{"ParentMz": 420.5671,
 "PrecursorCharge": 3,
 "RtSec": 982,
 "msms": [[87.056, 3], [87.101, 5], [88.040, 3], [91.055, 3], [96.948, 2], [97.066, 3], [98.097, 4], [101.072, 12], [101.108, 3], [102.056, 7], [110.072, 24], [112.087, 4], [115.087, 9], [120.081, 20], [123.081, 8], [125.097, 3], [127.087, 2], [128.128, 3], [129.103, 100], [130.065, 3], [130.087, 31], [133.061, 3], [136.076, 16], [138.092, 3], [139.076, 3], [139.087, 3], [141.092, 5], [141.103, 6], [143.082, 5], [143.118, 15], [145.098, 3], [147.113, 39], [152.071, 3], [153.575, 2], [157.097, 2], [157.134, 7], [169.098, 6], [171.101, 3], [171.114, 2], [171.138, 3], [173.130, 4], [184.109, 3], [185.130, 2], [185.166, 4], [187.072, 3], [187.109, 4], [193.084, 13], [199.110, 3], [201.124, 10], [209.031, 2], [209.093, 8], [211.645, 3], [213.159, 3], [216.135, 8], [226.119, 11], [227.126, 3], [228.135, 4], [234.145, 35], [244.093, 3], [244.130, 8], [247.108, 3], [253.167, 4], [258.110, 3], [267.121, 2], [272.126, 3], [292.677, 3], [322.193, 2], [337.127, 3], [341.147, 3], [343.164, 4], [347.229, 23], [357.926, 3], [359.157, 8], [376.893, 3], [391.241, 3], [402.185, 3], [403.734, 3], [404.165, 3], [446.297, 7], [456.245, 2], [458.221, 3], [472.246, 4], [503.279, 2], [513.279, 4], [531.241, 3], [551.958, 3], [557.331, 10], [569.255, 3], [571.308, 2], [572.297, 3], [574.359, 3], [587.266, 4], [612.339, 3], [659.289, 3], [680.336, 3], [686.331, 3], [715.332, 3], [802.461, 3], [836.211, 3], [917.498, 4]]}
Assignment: VDKDLDQVLSK [high]
Calculated mass: 1258.6769 Da | Precursor mass error: +2.1 ppm | Share of listed intensity explained: 46% | Cleavages seen: 8 of 10 | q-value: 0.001 | Species: Nitrospira moscoviensis | Residues the ladder does not order: V1-K3
Matched peaks:
147.113 → y1
234.145 → y2
347.229 → y3
446.297 → y4
574.359 → y5
802.461 → y7
917.498 → y8
458.221 → b4
571.308 → b5
686.331 → b6
129.103 → y1-18
130.087 → y1-17
216.135 → y2-18
557.331 → y5-17
572.297 → y10-17^2
187.109 → a2
343.164 → int(DQV)
359.157 → int(DKD)
456.245 → int(LDQV)
88.040 → immonium D
101.072 → immonium Q
101.108 → immonium K

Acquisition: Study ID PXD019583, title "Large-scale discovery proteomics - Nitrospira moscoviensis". Organism of origin: Nitrospira moscoviensis. The digesting enzyme was trypsin. Instrument of acquisition: Q Exactive.